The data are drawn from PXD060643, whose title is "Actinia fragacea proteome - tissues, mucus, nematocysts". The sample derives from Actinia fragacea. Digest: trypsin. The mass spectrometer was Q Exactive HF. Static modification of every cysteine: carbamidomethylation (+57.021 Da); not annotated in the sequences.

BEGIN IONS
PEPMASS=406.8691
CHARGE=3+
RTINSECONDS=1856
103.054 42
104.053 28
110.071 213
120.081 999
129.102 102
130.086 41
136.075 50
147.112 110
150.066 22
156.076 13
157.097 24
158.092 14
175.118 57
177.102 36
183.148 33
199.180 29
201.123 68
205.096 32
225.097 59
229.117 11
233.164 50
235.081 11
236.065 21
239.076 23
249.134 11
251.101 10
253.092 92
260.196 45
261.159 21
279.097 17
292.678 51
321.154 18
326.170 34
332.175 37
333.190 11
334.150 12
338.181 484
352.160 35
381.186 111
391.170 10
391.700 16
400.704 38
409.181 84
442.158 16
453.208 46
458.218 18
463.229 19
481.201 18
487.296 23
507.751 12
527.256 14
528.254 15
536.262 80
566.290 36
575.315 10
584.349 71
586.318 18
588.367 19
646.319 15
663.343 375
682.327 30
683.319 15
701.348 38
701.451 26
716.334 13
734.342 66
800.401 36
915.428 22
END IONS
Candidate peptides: {"FGVDHPIDYR": "99%"}
Mods: none
Molecular formula: C56H79N15O16
Calculated mass: 1217.5829 Da
Bonds covered: 9 of 9
Residues the ladder does not order: none
Assigned peaks: H immonium at 110.071 | F immonium at 120.081 | int GV-CO at 129.102 | Y immonium at 136.075 | int GV at 157.097 | y1-NH3 at 158.092 | y1 at 175.118 | a2 at 177.102 | int ID-CO at 201.123 | b2 at 205.096 | int DH-CO at 225.097 | int ID at 229.117 | int DY-CO at 251.101 | int DH at 253.092 | int DY at 279.097 | y2-NH3 at 321.154 | int PID at 326.170 | y5^2+ at 332.175 | y2 at 338.181 | int VDH at 352.160 | y6-H2O^2+ at 391.700 | y6^2+ at 400.704 | int GVDH at 409.181 | y3 at 453.208 | y7^2+ at 458.218 | int DHPI at 463.229 | y8^2+ at 507.751 | y9-H2O^2+ at 527.256 | y9^2+ at 536.262 | y4 at 566.290 | y5-NH3 at 646.319 | y5 at 663.343 | y6 at 800.401 | y7 at 915.428